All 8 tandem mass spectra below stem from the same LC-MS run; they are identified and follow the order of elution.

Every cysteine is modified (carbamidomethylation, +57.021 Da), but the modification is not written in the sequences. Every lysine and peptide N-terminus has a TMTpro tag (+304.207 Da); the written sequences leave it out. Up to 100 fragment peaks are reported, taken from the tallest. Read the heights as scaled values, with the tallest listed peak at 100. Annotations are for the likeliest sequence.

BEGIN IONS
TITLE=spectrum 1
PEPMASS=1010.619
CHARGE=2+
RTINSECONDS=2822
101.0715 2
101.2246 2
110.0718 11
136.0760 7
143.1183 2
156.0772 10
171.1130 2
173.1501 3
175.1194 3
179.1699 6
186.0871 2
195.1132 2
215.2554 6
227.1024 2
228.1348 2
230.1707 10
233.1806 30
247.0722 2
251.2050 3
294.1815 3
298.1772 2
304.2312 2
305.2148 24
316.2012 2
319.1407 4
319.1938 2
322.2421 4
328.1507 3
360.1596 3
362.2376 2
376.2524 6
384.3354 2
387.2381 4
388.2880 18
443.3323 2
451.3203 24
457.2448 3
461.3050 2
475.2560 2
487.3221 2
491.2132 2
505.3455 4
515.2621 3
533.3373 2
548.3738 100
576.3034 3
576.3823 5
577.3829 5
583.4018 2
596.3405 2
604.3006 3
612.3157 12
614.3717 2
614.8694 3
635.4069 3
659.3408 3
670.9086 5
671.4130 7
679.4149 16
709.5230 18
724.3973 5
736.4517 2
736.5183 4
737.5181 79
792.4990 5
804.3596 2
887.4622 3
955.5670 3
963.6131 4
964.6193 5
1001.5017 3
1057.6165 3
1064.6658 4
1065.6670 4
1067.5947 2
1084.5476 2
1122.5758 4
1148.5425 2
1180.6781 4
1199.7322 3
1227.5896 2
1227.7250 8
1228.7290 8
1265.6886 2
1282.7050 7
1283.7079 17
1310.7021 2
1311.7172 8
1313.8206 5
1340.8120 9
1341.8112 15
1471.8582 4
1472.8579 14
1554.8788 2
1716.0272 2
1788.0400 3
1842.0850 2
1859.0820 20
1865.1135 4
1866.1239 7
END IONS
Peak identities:
ion	m/z
y1	451.3203
y2	548.3738
y3	679.4149
y4	792.4990
y5	955.5670
y8	1282.7050
b1	737.5181
b3	963.6131
b4	1064.6658
b5	1227.7250
b5++	614.3717
b6	1340.8120
b6++	670.9086
b7	1471.8582
y8-NH3	1265.6886
a1	709.5230
a5	1199.7322
internal PE	227.1024
internal PET	328.1507
internal PETY	491.2132
internal PETYL	604.3006
imm. Y	136.0760
cleaved tag	305.2148
b5++ 13C	614.8694
b6++ 13C	671.4130
b3 13C	964.6193
b4 13C	1065.6670
b5 13C	1228.7290
y8 13C	1283.7079
b6 13C	1341.8112
b7 13C	1472.8579
Candidate: KPETYLMPK with an M+1 precursor
Confidence: 99%

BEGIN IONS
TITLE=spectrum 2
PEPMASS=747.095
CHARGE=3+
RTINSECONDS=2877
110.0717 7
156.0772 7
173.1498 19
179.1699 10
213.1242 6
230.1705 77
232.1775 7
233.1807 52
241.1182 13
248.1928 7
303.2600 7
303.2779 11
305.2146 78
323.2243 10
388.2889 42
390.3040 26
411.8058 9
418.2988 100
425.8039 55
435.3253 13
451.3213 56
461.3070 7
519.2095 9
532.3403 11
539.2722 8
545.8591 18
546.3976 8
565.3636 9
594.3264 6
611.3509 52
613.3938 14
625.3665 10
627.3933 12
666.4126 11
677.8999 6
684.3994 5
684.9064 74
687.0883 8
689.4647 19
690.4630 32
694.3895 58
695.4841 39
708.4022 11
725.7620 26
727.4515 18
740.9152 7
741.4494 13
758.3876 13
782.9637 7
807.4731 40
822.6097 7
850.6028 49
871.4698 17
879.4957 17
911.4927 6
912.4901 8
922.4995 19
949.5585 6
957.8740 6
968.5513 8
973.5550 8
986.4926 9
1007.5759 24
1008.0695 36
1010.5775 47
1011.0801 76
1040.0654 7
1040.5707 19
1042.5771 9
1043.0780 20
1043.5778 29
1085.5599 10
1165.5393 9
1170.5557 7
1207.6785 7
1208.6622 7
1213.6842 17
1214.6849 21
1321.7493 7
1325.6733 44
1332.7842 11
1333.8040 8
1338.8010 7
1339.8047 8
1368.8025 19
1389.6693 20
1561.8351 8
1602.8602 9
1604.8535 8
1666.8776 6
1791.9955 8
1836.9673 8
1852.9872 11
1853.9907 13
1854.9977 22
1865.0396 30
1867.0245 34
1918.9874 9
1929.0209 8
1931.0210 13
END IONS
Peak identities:
ion	m/z
y1	451.3213
y2	611.3509
y3	758.3876
y4	871.4698
y5	986.4926
y8	1389.6693
y9++	911.4927
b1	418.2988
b2	850.6028
b2++	425.8039
b4++	545.8591
b5++	627.3933
b6	1368.8025
b6++	684.9064
b7++	741.4494
y2-NH3	594.3264
y3-CH4SO	694.3895
y4-CH4SO	807.4731
y5-CH4SO	922.4995
y6-CH4SO	1085.5599
y8-CH4SO	1325.6733
y9-CH4SO++	879.4957
a1	390.3040
a2	822.6097
prec-CH4SO+++	725.7620
internal PE(+14.02)YD	519.2095
cleaved tag	305.2146
Candidate: LKPE(+14.02)YDIM(+15.99)CK
Confidence: 90%

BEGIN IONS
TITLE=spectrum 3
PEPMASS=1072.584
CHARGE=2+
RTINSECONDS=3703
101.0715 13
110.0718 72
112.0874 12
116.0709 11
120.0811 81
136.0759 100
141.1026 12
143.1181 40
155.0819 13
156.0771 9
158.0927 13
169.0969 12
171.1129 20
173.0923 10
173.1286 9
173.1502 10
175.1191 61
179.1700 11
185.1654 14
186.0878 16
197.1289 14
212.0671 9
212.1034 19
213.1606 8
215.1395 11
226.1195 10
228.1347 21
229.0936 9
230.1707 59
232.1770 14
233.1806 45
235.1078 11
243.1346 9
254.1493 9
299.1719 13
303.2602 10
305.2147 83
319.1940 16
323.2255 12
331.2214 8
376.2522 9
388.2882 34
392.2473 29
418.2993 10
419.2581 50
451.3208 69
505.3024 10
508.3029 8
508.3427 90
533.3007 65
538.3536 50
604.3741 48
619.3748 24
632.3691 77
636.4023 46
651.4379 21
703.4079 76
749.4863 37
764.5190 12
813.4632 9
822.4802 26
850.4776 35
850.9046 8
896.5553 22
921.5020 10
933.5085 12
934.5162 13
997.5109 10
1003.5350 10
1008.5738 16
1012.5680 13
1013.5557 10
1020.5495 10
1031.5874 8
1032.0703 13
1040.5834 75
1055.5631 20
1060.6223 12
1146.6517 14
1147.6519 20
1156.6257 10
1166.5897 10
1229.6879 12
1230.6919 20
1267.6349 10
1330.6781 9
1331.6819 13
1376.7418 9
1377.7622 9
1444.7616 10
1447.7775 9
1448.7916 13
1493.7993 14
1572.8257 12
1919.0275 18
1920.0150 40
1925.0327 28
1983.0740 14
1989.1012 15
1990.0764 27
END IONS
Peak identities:
ion	m/z
y1	451.3208
y2	508.3427
y3	636.4023
y4	749.4863
y5	896.5553
y7	1146.6517
b1	419.2581
b2	533.3007
b3	632.3691
b4	703.4079
b5	850.4776
b6	997.5109
y3-NH3	619.3748
y8-CH4SO	1229.6879
b6-CH4SO	933.5085
b7-CH4SO	1020.5495
b9-CH4SO	1330.6781
a2	505.3024
a3	604.3741
a5	822.4802
internal LQG	299.1719
imm. Q	101.0715
imm. F	120.0811
imm. Y	136.0759
cleaved tag	305.2147
b6-CH4SO 13C	934.5162
y7 13C	1147.6519
y8-CH4SO 13C	1230.6919
b9-CH4SO 13C	1331.6819
Candidate: NNVAFM(+15.99)SYFLQGK with an M+1 precursor
Confidence: 99%

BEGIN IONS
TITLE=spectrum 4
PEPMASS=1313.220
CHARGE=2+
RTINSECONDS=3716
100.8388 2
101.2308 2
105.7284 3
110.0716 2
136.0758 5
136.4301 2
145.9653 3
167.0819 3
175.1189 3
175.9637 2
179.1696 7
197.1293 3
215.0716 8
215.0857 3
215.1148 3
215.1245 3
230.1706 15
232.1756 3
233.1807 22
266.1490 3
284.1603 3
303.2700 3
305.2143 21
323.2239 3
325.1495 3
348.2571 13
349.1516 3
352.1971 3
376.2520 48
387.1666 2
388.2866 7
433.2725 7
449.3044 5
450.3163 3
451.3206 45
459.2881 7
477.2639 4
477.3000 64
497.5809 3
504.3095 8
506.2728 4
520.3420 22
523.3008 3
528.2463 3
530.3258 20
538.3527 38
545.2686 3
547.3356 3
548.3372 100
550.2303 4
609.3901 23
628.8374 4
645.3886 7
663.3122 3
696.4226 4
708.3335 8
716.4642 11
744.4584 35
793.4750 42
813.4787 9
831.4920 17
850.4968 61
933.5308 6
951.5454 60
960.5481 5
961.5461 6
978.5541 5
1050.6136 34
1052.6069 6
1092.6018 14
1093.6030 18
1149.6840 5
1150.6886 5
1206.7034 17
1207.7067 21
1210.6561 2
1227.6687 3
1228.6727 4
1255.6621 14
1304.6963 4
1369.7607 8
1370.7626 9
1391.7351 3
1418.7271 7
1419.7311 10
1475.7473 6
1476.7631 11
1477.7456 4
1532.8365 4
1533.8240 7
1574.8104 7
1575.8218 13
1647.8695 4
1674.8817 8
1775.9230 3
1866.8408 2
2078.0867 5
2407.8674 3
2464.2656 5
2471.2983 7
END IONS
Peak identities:
ion	m/z
y1	451.3206
y2	538.3527
y3	609.3901
y4	696.4226
y5	793.4750
y6	850.4968
y7	951.5454
y8	1050.6136
y9	1149.6840
y10	1206.7034
y11	1369.7607
y12	1532.8365
b1	376.2520
b2	477.3000
b3	548.3372
b4	645.3886
b5	744.4584
b6	831.4920
b7	978.5541
b8	1092.6018
b9	1255.6621
b10	1418.7271
b11	1475.7473
b12	1574.8104
y7-H2O	933.5308
y14-H2O	1775.9230
b2-H2O	459.2881
b3-H2O	530.3258
b6-H2O	813.4787
b7-H2O	960.5481
a1	348.2571
a2	449.3044
a3	520.3420
a5	716.4642
a9	1227.6687
internal PV	197.1293
internal PVS-H2O	266.1490
internal PVS	284.1603
internal SFN	349.1516
internal PVSFN	545.2686
internal PVSFNY	708.3335
imm. Y	136.0758
cleaved tag	305.2143
b7-H2O 13C	961.5461
b8 13C	1093.6030
y9 13C	1150.6886
y10 13C	1207.7067
a9 13C	1228.6727
y11 13C	1370.7626
b10 13C	1419.7311
b11 13C	1476.7631
b12 13C	1575.8218
Candidate: ATAPVSFNYYGVVTGPSASK with an M+1 precursor
Confidence: 99%

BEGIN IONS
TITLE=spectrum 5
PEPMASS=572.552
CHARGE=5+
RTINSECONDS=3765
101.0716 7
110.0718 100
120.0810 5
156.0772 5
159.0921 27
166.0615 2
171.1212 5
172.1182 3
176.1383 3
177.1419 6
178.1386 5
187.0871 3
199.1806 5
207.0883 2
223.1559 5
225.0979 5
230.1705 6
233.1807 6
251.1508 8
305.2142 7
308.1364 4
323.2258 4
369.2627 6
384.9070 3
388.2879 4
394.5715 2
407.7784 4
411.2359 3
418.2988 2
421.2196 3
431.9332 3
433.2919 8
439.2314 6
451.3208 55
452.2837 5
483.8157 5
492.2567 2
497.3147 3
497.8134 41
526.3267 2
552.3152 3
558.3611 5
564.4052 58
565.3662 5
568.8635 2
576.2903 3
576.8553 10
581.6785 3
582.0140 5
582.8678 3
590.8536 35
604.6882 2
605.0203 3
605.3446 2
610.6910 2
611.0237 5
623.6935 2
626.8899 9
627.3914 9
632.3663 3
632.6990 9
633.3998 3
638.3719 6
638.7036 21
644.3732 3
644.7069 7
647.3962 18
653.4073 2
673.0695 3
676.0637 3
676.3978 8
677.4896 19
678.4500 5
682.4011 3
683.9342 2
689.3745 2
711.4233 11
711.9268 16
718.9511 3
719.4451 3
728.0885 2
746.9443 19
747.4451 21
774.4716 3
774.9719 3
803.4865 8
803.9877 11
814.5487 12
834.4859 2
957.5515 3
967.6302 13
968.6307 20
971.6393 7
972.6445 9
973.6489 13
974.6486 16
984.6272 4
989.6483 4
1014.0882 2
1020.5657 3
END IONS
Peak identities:
ion	m/z
y1	451.3208
y2	564.4052
y3	677.4896
y4	814.5487
y4++	407.7784
y7++	558.3611
y8++	626.8899
y10++	718.9511
b1++	369.2627
b2++	433.2919
b3++	497.8134
b4++	590.8536
b5++	647.3962
b6++	711.4233
b7++	746.9443
b8++	803.4865
b9+++	581.6785
b10+++	610.6910
b11+++	644.3732
y11-NH3++	774.4716
b12-NH3++	1014.0882
internal HS-H2O	207.0883
internal IH-CO	223.1559
internal HS	225.0979
internal IH	251.1508
internal IHST	439.2314
imm. Q	101.0716
imm. H	110.0718
imm. W	159.0921
cleaved tag	305.2142
b9+++ 13C	582.0140
b10+++ 13C	611.0237
y8++ 13C	627.3914
b11+++ 13C	644.7069
b6++ 13C	711.9268
b7++ 13C	747.4451
y11-NH3++ 13C	774.9719
b8++ 13C	803.9877
Candidate: KQEWIQAIHSTIHLLK with an M+1 precursor
Confidence: 99%

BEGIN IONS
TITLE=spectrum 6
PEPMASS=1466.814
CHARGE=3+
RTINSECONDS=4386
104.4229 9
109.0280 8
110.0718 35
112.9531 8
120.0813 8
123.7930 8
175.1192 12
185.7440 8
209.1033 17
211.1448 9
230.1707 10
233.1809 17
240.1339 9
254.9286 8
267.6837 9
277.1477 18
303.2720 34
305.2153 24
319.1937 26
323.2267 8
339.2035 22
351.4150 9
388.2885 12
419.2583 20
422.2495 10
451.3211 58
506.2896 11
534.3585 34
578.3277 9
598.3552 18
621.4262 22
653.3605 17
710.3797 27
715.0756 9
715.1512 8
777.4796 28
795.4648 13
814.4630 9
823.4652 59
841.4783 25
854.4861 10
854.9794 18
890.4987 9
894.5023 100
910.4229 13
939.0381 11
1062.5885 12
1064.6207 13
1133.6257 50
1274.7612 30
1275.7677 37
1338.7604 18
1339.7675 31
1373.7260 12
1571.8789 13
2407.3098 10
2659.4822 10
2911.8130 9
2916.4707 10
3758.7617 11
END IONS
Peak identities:
ion	m/z
y1	451.3211
y2	598.3552
y5	841.4783
y10	1338.7604
y20	2407.3098
b1	419.2583
b2	506.2896
b3	653.3605
b4	710.3797
b5	823.4652
b6	894.5023
b8	1062.5885
b9	1133.6257
b13	1571.8789
b14++	854.9794
b15++	890.4987
y2-CH4SO	534.3585
y5-CH4SO	777.4796
y10-CH4SO	1274.7612
a5	795.4648
internal HA	209.1033
internal PL	211.1448
internal APA	240.1339
internal GLAP	339.2035
imm. H	110.0718
imm. F	120.0813
cleaved tag	305.2153
y10-CH4SO 13C	1275.7677
y10 13C	1339.7675
Candidate: NSFGLAPAAPLQ(+0.98)VHAPLSPNQTVEISLPLSTVGSVM(+15.99)K with an M+2 precursor
Confidence: 90%

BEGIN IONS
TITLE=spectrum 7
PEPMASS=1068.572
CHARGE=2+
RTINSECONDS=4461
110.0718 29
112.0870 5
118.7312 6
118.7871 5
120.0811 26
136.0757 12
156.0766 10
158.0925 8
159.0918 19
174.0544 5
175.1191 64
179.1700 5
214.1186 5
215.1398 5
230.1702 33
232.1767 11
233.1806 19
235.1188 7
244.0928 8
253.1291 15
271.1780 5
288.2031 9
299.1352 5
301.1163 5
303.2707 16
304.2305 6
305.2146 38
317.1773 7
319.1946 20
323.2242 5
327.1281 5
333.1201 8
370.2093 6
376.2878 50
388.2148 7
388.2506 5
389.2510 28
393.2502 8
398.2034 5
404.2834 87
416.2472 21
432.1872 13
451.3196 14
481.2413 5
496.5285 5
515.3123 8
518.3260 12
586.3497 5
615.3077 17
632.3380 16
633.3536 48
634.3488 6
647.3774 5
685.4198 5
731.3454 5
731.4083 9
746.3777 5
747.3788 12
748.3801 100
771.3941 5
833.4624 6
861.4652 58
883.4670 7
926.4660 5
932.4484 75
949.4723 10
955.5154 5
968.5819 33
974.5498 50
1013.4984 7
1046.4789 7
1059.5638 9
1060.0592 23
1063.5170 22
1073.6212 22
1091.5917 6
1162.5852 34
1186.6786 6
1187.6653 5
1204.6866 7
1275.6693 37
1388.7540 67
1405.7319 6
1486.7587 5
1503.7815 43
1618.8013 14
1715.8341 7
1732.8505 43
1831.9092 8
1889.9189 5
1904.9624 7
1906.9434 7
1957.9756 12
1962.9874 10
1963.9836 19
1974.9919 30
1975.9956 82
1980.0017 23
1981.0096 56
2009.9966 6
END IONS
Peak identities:
ion	m/z
y1	175.1191
y2	288.2031
y3	389.2510
y5	632.3380
y6	731.4083
y7	949.4723
y8	1063.5170
y9	1162.5852
y10	1275.6693
y11	1388.7540
y12	1503.7815
y13	1618.8013
y14	1732.8505
b1	404.2834
b2	518.3260
b3	633.3536
b4	748.3801
b5	861.4652
b6	974.5498
b7	1073.6212
b8	1187.6653
b9	1405.7319
y1-NH3	158.0925
y2-NH3	271.1780
y5-NH3	615.3077
y7-NH3	932.4484
y14-NH3	1715.8341
b13-NH3	1831.9092
a1	376.2878
prec-H2O++	1059.5638
prec-NH3++	1060.0592
internal VN	214.1186
internal TL	215.1398
internal NE	244.0928
internal NW(+31.99)	333.1201
internal VNW(+31.99)	432.1872
imm. R-NH3	112.0870
imm. W	159.0918
cleaved tag	305.2146
Candidate: VNDDIIVNW(+31.99)VNETLR
Confidence: 90%

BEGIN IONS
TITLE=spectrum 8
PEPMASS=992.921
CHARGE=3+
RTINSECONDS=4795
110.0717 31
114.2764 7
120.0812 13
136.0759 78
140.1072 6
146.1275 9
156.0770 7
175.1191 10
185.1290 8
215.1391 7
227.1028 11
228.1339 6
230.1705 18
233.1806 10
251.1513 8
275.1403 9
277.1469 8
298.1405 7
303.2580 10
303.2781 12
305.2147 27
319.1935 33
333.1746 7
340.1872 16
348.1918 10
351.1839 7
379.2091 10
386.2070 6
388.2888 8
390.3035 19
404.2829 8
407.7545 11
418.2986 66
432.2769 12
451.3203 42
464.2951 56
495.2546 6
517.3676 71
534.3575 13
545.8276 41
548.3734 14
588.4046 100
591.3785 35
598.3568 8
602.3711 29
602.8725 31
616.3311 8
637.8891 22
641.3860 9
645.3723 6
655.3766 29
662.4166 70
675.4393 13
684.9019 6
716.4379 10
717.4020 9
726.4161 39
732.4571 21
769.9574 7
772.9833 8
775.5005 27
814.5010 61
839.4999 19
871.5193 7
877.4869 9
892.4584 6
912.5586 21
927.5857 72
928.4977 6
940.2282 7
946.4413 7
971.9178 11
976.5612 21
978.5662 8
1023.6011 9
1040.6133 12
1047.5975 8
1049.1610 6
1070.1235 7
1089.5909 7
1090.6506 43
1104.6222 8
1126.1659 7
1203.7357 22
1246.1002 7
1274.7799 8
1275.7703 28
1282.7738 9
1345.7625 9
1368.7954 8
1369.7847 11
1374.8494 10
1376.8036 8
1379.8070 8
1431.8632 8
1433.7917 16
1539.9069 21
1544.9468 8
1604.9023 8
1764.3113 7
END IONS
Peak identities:
ion	m/z
y1	451.3203
y2	598.3568
y3	655.3766
y4	726.4161
y5	839.4999
y6	976.5612
y7	1104.6222
y10	1345.7625
b1	418.2986
b2	517.3676
b3	588.4046
b5	814.5010
b6	927.5857
b7	1090.6506
b8	1203.7357
b9	1274.7799
y2-CH4SO	534.3575
y3-CH4SO	591.3785
y4-CH4SO	662.4166
y5-CH4SO	775.5005
y6-CH4SO	912.5586
y7-CH4SO	1040.6133
y11-CH4SO	1368.7954
a1	390.3035
internal IA	185.1290
internal PE	227.1028
internal AVG	228.1339
internal HL	251.1513
internal APE	298.1405
internal PEL	340.1872
internal YIA	348.1918
internal IQH	379.2091
internal PELYI	616.3311
imm. H	110.0717
imm. Y	136.0759
cleaved tag	305.2147
Candidate: IVAPELYIAVGISGAIQHLAGM(+15.99)K with an M+1 precursor
Confidence: 99%

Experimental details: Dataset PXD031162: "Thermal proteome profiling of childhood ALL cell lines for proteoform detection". Source species: Homo sapiens. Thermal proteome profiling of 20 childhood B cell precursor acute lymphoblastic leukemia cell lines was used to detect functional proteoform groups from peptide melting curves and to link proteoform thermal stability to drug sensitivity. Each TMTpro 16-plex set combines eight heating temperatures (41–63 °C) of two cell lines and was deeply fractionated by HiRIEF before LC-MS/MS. Enzyme: trypsin. Tandem mass spectra were obtained on Q Exactive HF by means of HCD fragmentation.